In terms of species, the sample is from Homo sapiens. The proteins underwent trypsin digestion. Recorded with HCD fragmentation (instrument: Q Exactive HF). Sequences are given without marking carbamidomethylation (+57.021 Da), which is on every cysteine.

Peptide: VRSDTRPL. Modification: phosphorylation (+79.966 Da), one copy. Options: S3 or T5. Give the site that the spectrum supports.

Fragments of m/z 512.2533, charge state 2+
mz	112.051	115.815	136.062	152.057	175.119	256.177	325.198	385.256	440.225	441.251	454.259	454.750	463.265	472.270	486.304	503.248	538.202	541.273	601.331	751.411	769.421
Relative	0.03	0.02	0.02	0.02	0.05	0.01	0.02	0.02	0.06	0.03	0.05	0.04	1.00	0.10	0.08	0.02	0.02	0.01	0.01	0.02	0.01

y4 at 486.304, b4 at 538.202 and y5 at 601.331: consistent with S3, not with T5. The site turns out to be S3: VRS[+79.9663]DTRPL.

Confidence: confident
Assigned peaks: 256.18 [b2] | 325.20 [b3-H3PO4] | 385.26 [y3] | 440.23 [b4-H3PO4] | 463.27 [precursor-H3PO4 2+] | 486.30 [y4] | 503.25 [precursor-H2O 2+] | 538.20 [b4] | 541.27 [b5-H3PO4] | 601.33 [y5]